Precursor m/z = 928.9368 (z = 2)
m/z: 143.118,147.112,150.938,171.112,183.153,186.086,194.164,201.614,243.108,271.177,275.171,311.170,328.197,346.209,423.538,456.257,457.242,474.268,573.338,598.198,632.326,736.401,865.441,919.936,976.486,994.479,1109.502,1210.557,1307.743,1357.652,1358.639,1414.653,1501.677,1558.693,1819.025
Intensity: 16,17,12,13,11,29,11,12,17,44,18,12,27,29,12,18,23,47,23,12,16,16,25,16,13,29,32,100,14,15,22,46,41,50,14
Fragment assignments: y1 = 147.112 | y3 = 275.171 | y4 = 346.209 | y5 = 474.268 | y6 = 573.338 | y7 = 736.401 | y8 = 865.441 | y9 = 994.479 | y10 = 1109.502 | y11 = 1210.557 | y12 = 1357.652 | y13 = 1414.653 | y14 = 1501.677 | y15 = 1558.693 | b3 = 186.086 | y4-H2O = 328.197 | y5-NH3 = 457.242 | y9-H2O = 976.486 | precursor-H2O 2+ = 919.936 | GL-CO internal = 143.118 | GL internal = 171.112
Proposed peptide: GAGLGSGFTDEEYVQAGAK (50%); alternatively GAGIGSGFTDEEYVQAGAK (50%)
I/L variants: identical fragment masses.

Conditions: Cleavage enzyme: trypsin. The instrument in this experiment was Q Exactive HF; ions were fragmented by HCD.